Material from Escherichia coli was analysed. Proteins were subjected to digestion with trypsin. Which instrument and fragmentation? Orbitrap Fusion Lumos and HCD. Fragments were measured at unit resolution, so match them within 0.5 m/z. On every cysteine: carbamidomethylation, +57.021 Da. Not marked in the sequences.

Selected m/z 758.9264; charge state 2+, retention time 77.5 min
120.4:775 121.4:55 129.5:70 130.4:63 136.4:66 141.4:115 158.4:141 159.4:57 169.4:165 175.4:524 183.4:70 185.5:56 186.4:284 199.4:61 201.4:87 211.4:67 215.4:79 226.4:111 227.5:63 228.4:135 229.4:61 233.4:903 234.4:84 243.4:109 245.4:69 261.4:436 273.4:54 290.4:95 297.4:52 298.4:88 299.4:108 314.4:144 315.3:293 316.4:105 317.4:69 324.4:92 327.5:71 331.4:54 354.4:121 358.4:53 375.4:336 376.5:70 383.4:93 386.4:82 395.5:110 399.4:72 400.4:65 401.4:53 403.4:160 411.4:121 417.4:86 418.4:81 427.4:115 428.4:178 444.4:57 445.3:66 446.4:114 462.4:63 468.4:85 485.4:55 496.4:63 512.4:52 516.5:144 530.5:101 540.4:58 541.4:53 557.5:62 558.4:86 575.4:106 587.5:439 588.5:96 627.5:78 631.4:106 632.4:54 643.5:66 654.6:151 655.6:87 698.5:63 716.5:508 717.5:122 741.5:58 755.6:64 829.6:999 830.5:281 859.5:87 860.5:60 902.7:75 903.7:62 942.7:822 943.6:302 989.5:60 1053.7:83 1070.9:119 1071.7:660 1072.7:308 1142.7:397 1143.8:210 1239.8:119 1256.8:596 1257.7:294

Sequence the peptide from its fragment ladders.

The precursor sits at m/z 758.9264 with charge 2+, so the neutral mass is 1515.838 Da.

y ions, from the C-terminus, starting at water plus a proton (19.018):
y1 175.4: +156.4 = R
y2 290.4: +115.0 = D
y3 403.4: +113.0 = L/I
y4 516.5: +113.1 = L/I
y5 587.5: +71.0 = A
y6 716.5: +129.0 = E
y7 829.6: +113.1 = L/I
y8 942.7: +113.1 = L/I
y9 1071.7: +129.0 = E
y10 1142.7: +71.0 = A
y11 1256.8: +114.1 = N
Mass difference, last y ion to MH+: 260.0 = a gap (could be E + M, or F + L/I, or L/I + M(+15.99), or P + Y, in either order)

b-ion series, N-terminus onward, starting at 1.007 (a proton):
b2 261.4: +260.4 = a gap (could be E + M, or F + L/I, or L/I + M(+15.99), or P + Y, in either order)
b3 375.4: +114.0 = N
b4 446.4: +71.0 = A
b5 575.4: +129.0 = E

What the steps support is [260.4]NAELLEALLDR; they leave the rest open. Any L could be I.

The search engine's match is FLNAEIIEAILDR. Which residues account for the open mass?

FL accounts for the 260.4 gap (calc. 260.152).
Whole peptide: calculated 1515.830 Da, measured 1515.838.

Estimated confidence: 99%
Assignments:
y7: 829.6
a2: 233.4
y8: 942.7
y9: 1071.7
y11: 1256.8
y1: 175.4
y6: 716.5
y5: 587.5
b2: 261.4
y10: 1142.7
b3: 375.4
y9 iso1: 1072.7
y8 iso1: 943.6
y11 iso1: 1257.7
y7 iso1: 830.5
y10 iso1: 1143.8
b4-H2O: 428.4
y3: 403.4
y4: 516.5
y6 iso1: 717.5
y11-NH3: 1239.8
b4: 446.4
b5: 575.4
y5 iso1: 588.5
y2: 290.4
b5-NH3: 558.4
y9-H2O: 1053.7
y3-NH3: 386.4
a8: 902.7
b3 iso1: 376.5
y6-H2O: 698.5
b5-H2O: 557.5
b3-NH3: 358.4